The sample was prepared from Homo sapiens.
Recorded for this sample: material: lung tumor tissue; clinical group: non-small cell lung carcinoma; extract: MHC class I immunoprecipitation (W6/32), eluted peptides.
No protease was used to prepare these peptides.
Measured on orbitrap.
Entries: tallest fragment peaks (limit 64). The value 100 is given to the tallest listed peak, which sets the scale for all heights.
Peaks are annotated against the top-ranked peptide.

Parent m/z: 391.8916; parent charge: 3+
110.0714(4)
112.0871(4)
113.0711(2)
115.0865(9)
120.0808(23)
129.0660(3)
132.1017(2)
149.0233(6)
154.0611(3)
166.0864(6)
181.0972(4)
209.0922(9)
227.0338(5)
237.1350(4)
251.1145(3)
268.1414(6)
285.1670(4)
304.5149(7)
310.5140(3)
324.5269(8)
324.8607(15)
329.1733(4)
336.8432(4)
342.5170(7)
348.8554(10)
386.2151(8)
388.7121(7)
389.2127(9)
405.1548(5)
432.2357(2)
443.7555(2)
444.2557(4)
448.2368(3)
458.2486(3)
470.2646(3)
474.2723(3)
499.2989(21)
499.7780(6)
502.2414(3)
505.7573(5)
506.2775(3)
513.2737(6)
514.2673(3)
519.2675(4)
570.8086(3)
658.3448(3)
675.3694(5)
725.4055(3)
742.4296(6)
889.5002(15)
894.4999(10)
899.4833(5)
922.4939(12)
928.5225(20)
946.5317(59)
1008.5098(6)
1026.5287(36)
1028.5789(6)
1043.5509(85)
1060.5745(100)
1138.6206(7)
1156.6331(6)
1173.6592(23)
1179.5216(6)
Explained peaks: 132.1017 (y1), 499.2989 (y4), 742.4296 (y6), 889.5002 (y7), 285.1670 (b2), 432.2357 (b3), 519.2675 (b4), 675.3694 (b5), 928.5225 (b7), 725.4055 (y6-NH3), 1028.5789 (y8-NH3), 268.1414 (b2-NH3), 502.2414 (b4-NH3), 658.3448 (b5-NH3), 513.2737 (b8-NH3++), 386.2151 (precursor-NH3+++), 1173.6592 (precursor), 112.0871 (immonium R-NH3), 120.0808 (immonium F)
Rank 1: QRFSRPRNL
Match confidence: confident
PTMs: none
Calculated monoisotopic mass: 1172.6527 Da
Precursor mass error: +0.3 ppm
Share of listed intensity explained: 24%
Source protein: Prenylated Rab acceptor protein 1 (RABAC1, Q9UI14)
Residues: 52-60
Species: Homo sapiens
Precursor neutral mass: 1172.653 Da
Residues whose order the peaks leave open: Q1-R2, P6-R7